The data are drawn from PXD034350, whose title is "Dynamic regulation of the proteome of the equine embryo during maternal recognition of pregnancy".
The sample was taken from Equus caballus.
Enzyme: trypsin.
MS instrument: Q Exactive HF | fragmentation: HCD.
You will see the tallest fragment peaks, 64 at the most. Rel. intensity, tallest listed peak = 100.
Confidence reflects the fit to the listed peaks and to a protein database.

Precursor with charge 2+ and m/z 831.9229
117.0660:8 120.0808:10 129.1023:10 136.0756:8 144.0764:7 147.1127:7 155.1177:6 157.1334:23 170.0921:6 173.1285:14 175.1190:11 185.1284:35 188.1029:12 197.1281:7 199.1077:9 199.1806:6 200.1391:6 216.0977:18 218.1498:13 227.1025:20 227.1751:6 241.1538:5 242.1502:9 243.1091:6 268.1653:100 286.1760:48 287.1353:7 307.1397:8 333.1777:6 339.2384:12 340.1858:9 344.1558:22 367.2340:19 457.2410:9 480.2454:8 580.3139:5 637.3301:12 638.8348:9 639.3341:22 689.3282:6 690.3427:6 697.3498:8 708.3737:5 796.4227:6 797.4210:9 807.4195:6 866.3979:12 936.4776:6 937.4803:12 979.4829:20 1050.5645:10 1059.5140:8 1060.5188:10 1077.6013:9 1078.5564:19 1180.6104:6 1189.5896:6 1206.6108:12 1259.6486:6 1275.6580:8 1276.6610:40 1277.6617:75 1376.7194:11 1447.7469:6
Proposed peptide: (cam)-SAAGLQVLNDYLADR [70%]
Fragment matches: y1 (175.1190) | y5 (637.3301) | y7 (866.3979) | y8 (979.4829) | y9 (1078.5564) | y10 (1206.6108) | y12 (1376.7194) | y13 (1447.7469) | b2 (216.0977) | b3 (287.1353) | b4 (344.1558) | b5 (457.2410) | b11 (1189.5896) | a1 (117.0660) | a2 (188.1029) | int(AGL) (242.1502) | immonium Y (136.0756)